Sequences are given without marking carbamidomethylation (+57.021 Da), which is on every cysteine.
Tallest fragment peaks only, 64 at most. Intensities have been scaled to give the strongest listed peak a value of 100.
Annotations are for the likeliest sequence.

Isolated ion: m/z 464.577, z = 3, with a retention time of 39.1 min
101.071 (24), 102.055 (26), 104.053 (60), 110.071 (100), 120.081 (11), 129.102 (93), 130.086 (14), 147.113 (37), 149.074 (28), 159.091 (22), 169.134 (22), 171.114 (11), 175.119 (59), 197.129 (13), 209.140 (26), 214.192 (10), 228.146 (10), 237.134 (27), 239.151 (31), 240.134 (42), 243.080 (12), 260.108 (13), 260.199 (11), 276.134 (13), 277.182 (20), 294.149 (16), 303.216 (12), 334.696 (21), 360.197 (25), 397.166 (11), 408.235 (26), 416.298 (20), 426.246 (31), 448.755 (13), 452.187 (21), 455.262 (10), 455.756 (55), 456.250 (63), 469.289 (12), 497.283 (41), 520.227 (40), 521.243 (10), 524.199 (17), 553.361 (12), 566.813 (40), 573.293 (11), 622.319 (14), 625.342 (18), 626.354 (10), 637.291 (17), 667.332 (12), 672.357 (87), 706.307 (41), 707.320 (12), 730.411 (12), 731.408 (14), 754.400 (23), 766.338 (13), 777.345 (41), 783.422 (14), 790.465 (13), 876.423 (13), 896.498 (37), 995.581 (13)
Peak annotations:
175.119 y1 +R
303.216 y2 +K
416.298 y3 +L
553.361 y4 +H
277.182 y4++
334.696 y5++ +D
783.422 y6 +D
896.498 y7 +I
448.755 y7++
995.581 y8 +V
566.813 y9++ +H
260.108 b2 +MQ
397.166 b3 +H
622.319 y10-NH3++
243.080 b2-NH3
707.320 b6-NH3
101.071 immonium Q
104.053 immonium M
110.071 immonium H
Call: MQHVIDDHLKR, confident
PTMs: none; Intensity explained: 31%; Cleavages seen: 9 of 10; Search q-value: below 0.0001; Neutral mass: 1390.709 Da; Order not shown by the fragments: M1-Q2
Likely interfering peptide: RAPTAQELDDM(ox)K (3+), giving y1 147.113, b2 228.146, y2 294.149, b4 426.246, b5 497.283, b6 625.342, y5 637.291

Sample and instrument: The peptides come from proteins digested with trypsin. MS instrument: Orbitrap Exploris 480 | fragmentation: HCD.